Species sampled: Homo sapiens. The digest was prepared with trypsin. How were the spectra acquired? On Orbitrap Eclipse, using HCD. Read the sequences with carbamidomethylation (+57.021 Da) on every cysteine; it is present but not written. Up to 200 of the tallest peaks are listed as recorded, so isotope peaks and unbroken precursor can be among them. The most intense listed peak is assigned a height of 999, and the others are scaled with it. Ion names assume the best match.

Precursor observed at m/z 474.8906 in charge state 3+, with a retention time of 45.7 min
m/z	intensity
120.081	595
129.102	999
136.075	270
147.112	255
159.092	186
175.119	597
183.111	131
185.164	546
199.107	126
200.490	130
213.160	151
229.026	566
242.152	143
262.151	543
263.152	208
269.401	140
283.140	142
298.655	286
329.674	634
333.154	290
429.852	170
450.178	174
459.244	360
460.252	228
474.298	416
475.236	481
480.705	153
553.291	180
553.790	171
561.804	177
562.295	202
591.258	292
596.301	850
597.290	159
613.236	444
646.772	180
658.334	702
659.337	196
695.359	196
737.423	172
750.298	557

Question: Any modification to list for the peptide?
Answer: No.

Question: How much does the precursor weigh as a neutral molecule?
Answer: A neutral mass of 1421.650 Da follows from (m/z − 1.00728) × 3.

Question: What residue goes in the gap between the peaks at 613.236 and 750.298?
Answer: Observed difference: 137.062. Matching residue: histidine (H). Residue mass: 137.059.

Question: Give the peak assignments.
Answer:
* 175.119 = y1
* 120.081 = F immonium
* 750.298 = y5
* 613.236 = y4
* 591.258 = y9++
* 333.154 = internal-QGF
* 136.075 = Y immonium
* 646.772 = y10-NH3++
* 450.178 = y3
* 480.705 = y7-NH3++
* 242.152 = b2

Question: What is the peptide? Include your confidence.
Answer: IQGFQVHYCDR
Posterior probability: 0.99